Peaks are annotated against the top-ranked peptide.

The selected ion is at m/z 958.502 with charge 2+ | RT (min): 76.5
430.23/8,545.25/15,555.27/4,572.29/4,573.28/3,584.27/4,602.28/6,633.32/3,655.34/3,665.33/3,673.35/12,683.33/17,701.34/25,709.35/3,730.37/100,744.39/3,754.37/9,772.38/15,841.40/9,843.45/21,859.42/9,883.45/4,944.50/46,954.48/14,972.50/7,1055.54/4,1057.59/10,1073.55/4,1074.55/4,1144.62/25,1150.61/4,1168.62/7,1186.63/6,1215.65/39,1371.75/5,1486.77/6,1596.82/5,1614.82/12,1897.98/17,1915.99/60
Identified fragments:
mz,ion
633.32,y_5
730.37,y_6 +P
843.45,y_7 +L
944.50,y_8 +T
1057.59,y_9 +I
1144.62,y_10 +S
1215.65,y_11 +A
1371.75,y_13 +GV
1486.77,y_14 +D
1614.82,y_15 +Q
430.23,b_4
545.25,b_5 +D
602.28,b_6 +G
701.34,b_7 +V
772.38,b_8 +A
859.42,b_9 +S
972.50,b_10 +I
1073.55,b_11 +T
1186.63,b_12 +L
1596.82,y_15-H2O
584.27,b_6-H2O
683.33,b_7-H2O
754.37,b_8-H2O
841.40,b_9-H2O
954.48,b_10-H2O
1055.54,b_11-H2O
1168.62,b_12-H2O
673.35,a_7
744.39,a_8
1915.99,precursor
1074.55,b_11 isotope
Hits:
#1 TSIQDGVASITLPTEDLR | 99%
Intensity explained: 92%; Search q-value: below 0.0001; Neutral mass: 1914.989 Da

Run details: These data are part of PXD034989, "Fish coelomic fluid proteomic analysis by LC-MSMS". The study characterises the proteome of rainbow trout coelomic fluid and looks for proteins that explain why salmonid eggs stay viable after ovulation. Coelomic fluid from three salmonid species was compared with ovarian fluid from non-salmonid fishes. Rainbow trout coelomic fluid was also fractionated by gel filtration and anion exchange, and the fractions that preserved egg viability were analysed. The proteins had been digested by trypsin. Tandem mass spectra were obtained on timsTOF Pro.